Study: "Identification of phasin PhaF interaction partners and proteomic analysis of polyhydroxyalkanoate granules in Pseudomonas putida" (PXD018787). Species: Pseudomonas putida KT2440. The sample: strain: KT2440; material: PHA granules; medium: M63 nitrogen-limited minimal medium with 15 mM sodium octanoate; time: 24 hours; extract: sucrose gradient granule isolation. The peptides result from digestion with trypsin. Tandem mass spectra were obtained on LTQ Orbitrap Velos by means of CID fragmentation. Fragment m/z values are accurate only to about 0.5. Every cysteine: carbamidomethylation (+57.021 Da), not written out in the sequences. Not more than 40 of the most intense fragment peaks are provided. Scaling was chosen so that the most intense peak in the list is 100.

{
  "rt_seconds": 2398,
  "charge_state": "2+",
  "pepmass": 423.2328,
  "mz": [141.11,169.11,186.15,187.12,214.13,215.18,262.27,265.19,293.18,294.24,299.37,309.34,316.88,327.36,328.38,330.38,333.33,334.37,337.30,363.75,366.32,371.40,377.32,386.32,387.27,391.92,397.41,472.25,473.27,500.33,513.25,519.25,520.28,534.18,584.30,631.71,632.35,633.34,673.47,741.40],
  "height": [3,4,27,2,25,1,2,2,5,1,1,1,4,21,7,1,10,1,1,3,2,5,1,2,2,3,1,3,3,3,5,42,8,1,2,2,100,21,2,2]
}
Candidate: NVLWASR
ID confidence: 99%
Other possibilities: none
Calculated mass: 844.4555 Da | Error: -5.3 ppm | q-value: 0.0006 | From protein: Conserved protein with NAD(P)-binding Rossmann-fold domain (yfcH, Q88PV5) | Taxon: Pseudomonas putida | Observed mass: 844.451 Da | Residues whose order the peaks leave open: N1-V2, S6-R7
Identified fragments: 632.35 -> y5; 519.25 -> y4; 186.15 -> a2; 214.13 -> b2; 633.34 -> y5 13C; 327.36 -> b3; 333.33 -> y3; 520.28 -> y4 13C; 513.25 -> b4; 316.88 -> y5++; 262.27 -> y2; 584.30 -> b5